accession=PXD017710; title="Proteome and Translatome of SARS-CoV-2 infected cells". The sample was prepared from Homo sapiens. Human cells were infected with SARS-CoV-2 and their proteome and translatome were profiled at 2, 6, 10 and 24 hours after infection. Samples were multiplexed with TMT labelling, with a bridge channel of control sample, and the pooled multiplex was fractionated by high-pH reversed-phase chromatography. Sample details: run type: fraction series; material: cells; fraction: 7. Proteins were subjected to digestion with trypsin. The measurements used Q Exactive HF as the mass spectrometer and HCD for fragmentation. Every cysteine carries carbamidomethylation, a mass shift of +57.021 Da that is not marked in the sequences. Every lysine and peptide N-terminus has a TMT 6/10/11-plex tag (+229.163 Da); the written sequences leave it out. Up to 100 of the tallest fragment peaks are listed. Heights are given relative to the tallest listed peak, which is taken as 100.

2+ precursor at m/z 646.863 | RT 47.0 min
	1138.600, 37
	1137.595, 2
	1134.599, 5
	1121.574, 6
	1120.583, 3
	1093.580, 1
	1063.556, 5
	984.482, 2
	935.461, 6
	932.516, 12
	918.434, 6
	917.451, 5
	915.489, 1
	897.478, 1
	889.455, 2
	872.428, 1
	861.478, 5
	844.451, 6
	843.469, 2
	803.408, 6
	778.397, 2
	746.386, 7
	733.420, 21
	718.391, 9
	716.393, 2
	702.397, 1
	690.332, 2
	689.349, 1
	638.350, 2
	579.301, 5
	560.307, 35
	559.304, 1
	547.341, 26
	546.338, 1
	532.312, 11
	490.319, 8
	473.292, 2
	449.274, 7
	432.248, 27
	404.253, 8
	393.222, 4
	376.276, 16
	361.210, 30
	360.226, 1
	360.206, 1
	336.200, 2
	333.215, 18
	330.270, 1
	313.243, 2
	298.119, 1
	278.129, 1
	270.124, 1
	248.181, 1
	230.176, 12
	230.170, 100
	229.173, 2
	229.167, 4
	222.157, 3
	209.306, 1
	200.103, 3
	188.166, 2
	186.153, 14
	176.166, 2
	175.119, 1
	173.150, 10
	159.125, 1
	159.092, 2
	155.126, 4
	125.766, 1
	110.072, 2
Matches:
1. MAQWGNK (confidence 0.99)
Theoretical neutral mass: 1291.7113 Da
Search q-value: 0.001
Source protein: Glutathione S-transferase Mu 3 (GSTM3, P21266)
Taxon: Homo sapiens
Fragment assignments: 159.092 -> imm W | 200.103 -> int. AQ | 230.170 -> whole tag | 333.215 -> a1 | 361.210 -> b1 | 376.276 -> y1 | 404.253 -> a2 | 432.248 -> b2 | 473.292 -> y2-NH3 | 490.319 -> y2 | 532.312 -> a3 | 547.341 -> y3 | 560.307 -> b3 | 638.350 -> parent-NH3²⁺ | 716.393 -> y4-NH3 | 718.391 -> a4 | 733.420 -> y4 | 746.386 -> b4 | 803.408 -> b5 | 844.451 -> y5-NH3 | 861.478 -> y5 | 889.455 -> a6 | 915.489 -> y6-NH3 | 917.451 -> b6 | 932.516 -> y6